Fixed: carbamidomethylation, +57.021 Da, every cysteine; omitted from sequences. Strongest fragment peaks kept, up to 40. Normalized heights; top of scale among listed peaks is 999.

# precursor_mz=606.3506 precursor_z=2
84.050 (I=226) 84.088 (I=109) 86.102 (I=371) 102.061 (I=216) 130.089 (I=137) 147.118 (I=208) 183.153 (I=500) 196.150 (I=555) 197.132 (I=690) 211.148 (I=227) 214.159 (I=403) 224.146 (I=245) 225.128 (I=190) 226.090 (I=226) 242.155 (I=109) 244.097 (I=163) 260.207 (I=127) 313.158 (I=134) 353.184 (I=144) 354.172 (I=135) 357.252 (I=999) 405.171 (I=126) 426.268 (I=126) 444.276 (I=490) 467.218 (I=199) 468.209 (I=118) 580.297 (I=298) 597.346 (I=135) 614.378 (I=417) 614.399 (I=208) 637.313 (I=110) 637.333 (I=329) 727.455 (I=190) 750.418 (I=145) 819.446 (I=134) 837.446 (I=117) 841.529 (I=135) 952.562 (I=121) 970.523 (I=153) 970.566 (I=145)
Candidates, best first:
- QLENLGLSPIK | very high
Modified residues: none
Theoretical neutral mass: 1210.6921 Da
Mass error: -4.5 ppm
Intensity explained: 67%
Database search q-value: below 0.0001
Precursor neutral mass: 1210.687 Da
Order taken from the database: Q1-L2, G6-L7
Identified fragments:
* 147.118 = y1+
* 260.207 = y2+
* 357.252 = y3+
* 444.276 = y4+
* 614.378 = y6+
* 727.455 = y7+
* 841.529 = y8+
* 970.566 = y9+
* 242.155 = b2+
* 130.089 = y1-NH3+
* 426.268 = y4-H2O+
* 952.562 = y9-H2O+
* 224.146 = b2-H2O+
* 225.128 = b2-NH3+
* 353.184 = b3-H2O+
* 354.172 = b3-NH3+
* 467.218 = b4-H2O+
* 468.209 = b4-NH3+
* 580.297 = b5-H2O+
* 637.333 = b6-H2O+
* 750.418 = b7-H2O+
* 837.446 = b8-H2O+
* 214.159 = a2+
* 597.346 = p-H2O++
* 183.153 = PI-CO internal
* 211.148 = PI internal
* 244.097 = EN internal

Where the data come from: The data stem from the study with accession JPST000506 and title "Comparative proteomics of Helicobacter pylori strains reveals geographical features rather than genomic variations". Sample conditions: organism: Helicobacter pylori. Proteins were digested with trypsin.